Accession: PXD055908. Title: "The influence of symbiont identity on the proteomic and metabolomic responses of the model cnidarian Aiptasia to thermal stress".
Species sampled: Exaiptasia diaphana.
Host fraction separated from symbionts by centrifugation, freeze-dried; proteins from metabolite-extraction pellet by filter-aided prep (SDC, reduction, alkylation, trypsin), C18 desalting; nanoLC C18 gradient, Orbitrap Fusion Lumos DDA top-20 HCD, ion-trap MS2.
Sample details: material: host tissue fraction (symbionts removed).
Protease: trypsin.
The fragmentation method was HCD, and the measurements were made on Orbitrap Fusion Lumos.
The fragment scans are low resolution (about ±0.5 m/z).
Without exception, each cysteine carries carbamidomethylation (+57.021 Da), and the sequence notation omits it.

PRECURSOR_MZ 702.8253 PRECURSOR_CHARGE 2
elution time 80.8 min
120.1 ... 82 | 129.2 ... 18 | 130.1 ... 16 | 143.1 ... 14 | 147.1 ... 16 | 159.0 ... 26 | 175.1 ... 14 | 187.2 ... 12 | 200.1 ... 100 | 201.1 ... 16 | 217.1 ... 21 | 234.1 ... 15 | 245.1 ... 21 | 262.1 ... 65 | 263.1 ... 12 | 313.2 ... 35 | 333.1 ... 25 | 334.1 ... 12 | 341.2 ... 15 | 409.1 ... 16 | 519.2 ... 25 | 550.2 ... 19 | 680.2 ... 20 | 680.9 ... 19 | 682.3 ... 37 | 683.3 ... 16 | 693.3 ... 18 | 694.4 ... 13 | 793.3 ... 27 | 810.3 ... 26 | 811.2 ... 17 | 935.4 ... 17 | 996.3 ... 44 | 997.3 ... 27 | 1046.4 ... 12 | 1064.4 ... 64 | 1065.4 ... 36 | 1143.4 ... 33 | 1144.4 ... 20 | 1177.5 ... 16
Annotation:
147.1  y(1) +K
333.1  y(2) +W
519.2  y(4) +GE
682.3  y(5) +Y
810.3  y(6) +Q
996.3  y(7) +W
1143.4  y(8) +F
262.1  b(2) +FN
409.1  b(3) +F
793.3  y(6)-NH3
245.1  b(2)-NH3
234.1  a(2)
159.0  imm(W)
683.3  y(5) 13C
811.2  y(6) 13C
997.3  y(7) 13C
1144.4  y(8) 13C
Peptide: FNFWQYGEWK, high
Precursor error: +4.4 ppm; Share of listed intensity explained: 43%; Cleavages seen: 7 of 9; Neutral mass: 1403.636 Da; Residues the ladder does not order: F1-N2, G7-E8